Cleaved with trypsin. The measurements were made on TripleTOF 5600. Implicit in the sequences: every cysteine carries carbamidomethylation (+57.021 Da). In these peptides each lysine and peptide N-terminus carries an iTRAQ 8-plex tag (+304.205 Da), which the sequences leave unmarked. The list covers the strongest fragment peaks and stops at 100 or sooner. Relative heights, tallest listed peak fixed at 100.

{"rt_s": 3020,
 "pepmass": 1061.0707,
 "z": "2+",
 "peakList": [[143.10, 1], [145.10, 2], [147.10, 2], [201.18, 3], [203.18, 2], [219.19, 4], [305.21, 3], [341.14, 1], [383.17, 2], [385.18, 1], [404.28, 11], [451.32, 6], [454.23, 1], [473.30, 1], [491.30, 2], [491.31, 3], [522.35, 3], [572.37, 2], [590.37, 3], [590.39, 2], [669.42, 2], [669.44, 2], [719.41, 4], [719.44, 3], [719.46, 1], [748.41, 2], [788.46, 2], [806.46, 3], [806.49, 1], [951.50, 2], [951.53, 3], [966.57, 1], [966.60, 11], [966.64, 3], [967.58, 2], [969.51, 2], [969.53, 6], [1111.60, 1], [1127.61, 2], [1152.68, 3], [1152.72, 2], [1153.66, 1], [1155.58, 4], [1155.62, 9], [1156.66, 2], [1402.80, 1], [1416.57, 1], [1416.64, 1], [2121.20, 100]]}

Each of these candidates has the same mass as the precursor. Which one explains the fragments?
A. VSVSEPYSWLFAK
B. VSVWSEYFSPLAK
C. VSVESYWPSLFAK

Option C: VSVESYWPSLFAK. Matched b and y ions stand at 7 for A, 7 for B and 12 for C.

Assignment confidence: 0.99
Ion assignments: {"404.28": "b(1)", "451.32": "y(1)", "473.30": "b(2)-H2O", "491.31": "b(2)", "522.35": "y(2)", "572.37": "b(3)-H2O", "590.37": "b(3)", "669.42": "y(3)", "719.44": "b(4)", "788.46": "b(5)-H2O", "806.46": "b(5)", "951.50": "b(6)-H2O", "966.60": "y(6)", "969.53": "b(6)", "1127.61": "a(7)", "1152.68": "y(7)", "1155.62": "b(7)"}